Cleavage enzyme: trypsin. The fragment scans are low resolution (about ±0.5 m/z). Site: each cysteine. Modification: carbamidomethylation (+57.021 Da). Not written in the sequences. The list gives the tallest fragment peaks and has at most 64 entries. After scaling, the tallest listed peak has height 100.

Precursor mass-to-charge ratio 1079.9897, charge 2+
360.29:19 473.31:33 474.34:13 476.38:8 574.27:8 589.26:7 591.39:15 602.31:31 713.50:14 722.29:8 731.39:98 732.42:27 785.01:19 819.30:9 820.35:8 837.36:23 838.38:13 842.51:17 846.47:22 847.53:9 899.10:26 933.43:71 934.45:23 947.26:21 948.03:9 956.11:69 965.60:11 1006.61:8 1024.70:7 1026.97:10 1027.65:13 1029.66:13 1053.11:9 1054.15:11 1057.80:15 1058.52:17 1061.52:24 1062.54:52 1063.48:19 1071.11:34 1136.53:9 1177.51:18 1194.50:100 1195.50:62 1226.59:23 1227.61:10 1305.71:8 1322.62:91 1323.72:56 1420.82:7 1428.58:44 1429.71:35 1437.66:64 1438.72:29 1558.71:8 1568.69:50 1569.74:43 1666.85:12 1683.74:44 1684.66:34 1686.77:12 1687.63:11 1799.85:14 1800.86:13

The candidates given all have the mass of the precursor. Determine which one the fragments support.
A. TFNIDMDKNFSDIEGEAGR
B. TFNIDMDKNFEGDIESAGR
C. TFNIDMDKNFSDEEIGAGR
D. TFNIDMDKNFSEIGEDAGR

C fits best.

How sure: very strong
Peak assignments: 360.29 [y(4)], 473.31 [y(5)], 602.31 [y(6)], 731.39 [y(7)], 846.47 [y(8)], 933.43 [y(9)], 1194.50 [y(11)], 1322.62 [y(12)], 1437.66 [y(13)], 1568.69 [y(14)], 785.01 [y(14)++], 1683.74 [y(15)], 842.51 [y(15)++], 899.10 [y(16)++], 956.11 [y(17)++], 1029.66 [y(18)++], 476.38 [b(4)], 591.39 [b(5)], 722.29 [b(6)], 837.36 [b(7)], 965.60 [b(8)], 1226.59 [b(10)], 1428.58 [b(12)], 1686.77 [b(14)], 1799.85 [b(15)], 1177.51 [y(11)-NH3], 1305.71 [y(12)-NH3], 1420.82 [y(13)-NH3], 574.27 [b(5)-NH3], 819.30 [b(7)-H2O], 1061.52 [b(9)-H2O], 1071.11 [p-H2O++], 474.34 [y(5) iso1], 732.42 [y(7) iso1], 838.38 [b(7) iso1], 847.53 [y(8) iso1], 934.45 [y(9) iso1], 1195.50 [y(11) iso1], 1227.61 [b(10) iso1], 1323.72 [y(12) iso1], 1429.71 [b(12) iso1], 1438.72 [y(13) iso1], 1569.74 [y(14) iso1], 1684.66 [y(15) iso1], 1687.63 [b(14) iso1], 1800.86 [b(15) iso1]